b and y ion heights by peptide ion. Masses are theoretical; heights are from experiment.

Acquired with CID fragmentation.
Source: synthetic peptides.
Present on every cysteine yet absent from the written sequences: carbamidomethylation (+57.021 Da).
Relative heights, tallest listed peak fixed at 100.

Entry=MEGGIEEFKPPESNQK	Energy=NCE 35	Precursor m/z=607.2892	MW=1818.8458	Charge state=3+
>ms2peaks
(261.090 7) b2,
(400.201 8) y7++,
(464.248 1) y8++,
(488.217 2) b5,
(537.783 5) y9++,
(666.825 14) y11++,
(702.342 1) y6,
(723.367 1) y12++,
(746.303 1) b7,
(751.878 4) y13++,
(780.389 100) y14++,
(799.394 7) y7,
(837.377 2) b15++,
(844.910 33) y15++,
(893.371 1) b8,
(1021.466 1) b9

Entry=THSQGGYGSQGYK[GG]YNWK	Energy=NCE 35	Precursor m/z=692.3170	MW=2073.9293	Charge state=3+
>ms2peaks
(239.114 16) b2,
(326.146 2) b3,
(333.192 7) y2,
(394.670 1) b8++,
(426.722 6) y5++,
(438.186 4) b9++,
(447.235 11) y3,
(454.204 2) b4,
(502.215 1) b10++,
(508.253 9) y6++,
(511.226 2) b5,
(530.726 5) b11++,
(536.764 10) y7++,
(568.247 3) b6,
(600.793 4) y8++,
(610.298 30) y4,
(612.257 3) b12++,
(644.309 5) y9++,
(672.820 11) y10++,
(731.311 9) b7,
(733.326 11) b13++,
(754.352 4) y11++,
(782.863 4) y12++,
(788.332 8) b8,
(811.373 16) y13++,
(814.858 4) b14++,
(852.436 22) y5,
(871.880 8) b15++,
(875.364 18) b9,
(918.919 100) y15++,
(964.919 11) b16++,
(1003.423 8) b10,
(1015.500 10) y6,
(1060.444 6) b11,
(1072.521 27) y7,
(1200.580 2) y8,
(1223.508 5) b12,
(1287.612 1) y9,
(1344.633 2) y10

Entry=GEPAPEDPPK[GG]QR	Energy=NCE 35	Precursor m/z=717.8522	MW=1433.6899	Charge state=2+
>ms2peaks
(284.124 2) b3,
(355.161 6) b4,
(540.775 71) y8++,
(576.294 1) y9++,
(581.257 2) b6,
(624.820 83) y10++,
(642.368 2) y4,
(696.284 29) b7,
(739.421 100) y5,
(854.448 5) y6,
(983.490 1) y7,
(1080.543 25) y8,
(1151.580 1) y9